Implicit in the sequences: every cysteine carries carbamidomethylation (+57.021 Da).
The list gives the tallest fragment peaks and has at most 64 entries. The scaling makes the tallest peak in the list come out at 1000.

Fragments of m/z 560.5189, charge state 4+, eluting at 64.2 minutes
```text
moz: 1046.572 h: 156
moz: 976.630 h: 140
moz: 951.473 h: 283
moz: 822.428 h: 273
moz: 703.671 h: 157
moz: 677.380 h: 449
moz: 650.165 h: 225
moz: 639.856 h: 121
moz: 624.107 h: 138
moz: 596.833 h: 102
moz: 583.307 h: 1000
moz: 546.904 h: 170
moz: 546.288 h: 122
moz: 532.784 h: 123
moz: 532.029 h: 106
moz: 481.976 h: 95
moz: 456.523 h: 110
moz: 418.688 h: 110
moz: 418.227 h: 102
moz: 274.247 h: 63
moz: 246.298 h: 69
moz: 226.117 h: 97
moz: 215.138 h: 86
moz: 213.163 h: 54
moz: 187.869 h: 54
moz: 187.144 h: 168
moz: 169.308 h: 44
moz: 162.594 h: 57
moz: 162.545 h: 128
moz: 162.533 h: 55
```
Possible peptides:
  MDKNNDDQITLEEFKEAAK [strong]
Modifications: none | Chemical formula: C94H151N25O36S | Mass error: -0.4 ppm | Share of listed intensity explained: 44% | Backbone bonds with an ion: 6 of 18 | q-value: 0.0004 | Source protein: Visinin-like protein 1 (vsnl1a, A0A6P6RMG0) | Position in protein: 158-176 | Order not shown by the fragments: M1-Q8, E13-K15, E16-K19
What each peak is:
583.31: y10^2+
951.47: y8
822.43: y7
187.14: internal IT-28
532.78: y9^2+
639.86: y11^2+
418.23: y4
215.14: internal IT

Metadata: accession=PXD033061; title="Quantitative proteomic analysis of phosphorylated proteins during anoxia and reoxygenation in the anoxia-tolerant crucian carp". The origin of the sample is Carassius carassius. Sample conditions: material: brain; extract: phosphopeptides (TiO2 enrichment). Peptides were produced with trypsin as the protease. Acquired on Q Exactive.